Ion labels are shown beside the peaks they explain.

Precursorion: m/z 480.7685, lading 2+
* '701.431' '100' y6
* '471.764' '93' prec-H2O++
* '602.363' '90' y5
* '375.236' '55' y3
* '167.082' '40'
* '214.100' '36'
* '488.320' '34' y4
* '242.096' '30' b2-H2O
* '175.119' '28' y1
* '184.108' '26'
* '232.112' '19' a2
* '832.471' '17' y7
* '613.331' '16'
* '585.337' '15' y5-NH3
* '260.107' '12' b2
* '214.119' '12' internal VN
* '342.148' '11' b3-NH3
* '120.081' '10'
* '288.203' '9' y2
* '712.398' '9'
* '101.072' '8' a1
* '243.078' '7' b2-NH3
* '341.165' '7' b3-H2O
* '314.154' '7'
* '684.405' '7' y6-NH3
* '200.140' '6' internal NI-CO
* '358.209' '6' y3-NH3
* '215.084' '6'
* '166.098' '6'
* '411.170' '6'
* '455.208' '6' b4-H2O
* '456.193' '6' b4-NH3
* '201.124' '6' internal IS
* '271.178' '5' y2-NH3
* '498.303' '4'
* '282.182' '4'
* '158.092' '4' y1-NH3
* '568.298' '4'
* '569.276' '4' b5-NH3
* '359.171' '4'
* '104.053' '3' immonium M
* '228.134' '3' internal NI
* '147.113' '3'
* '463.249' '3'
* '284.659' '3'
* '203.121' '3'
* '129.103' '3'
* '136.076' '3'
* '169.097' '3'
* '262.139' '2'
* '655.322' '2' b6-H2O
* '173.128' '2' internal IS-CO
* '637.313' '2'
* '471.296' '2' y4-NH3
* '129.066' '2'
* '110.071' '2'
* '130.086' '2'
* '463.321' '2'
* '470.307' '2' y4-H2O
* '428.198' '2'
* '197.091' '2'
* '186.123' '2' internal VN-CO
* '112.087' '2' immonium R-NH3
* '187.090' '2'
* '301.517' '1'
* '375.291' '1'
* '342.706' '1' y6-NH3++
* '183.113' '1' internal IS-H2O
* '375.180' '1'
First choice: QMVNISLR
Chance of being right: 99%
Explained intensity: 74%; Cleavages seen: 7 of 7; Peptide ends: one end was not made by the enzyme

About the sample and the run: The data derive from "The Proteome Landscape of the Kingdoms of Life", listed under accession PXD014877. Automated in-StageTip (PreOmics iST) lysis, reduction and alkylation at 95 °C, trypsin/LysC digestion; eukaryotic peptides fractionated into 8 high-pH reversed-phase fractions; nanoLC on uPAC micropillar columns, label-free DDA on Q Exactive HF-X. The sample: organism: Gallus gallus; fraction: high-pH fraction 7. Enzymatic digestion was performed using trypsin. Method used for fragmentation: HCD.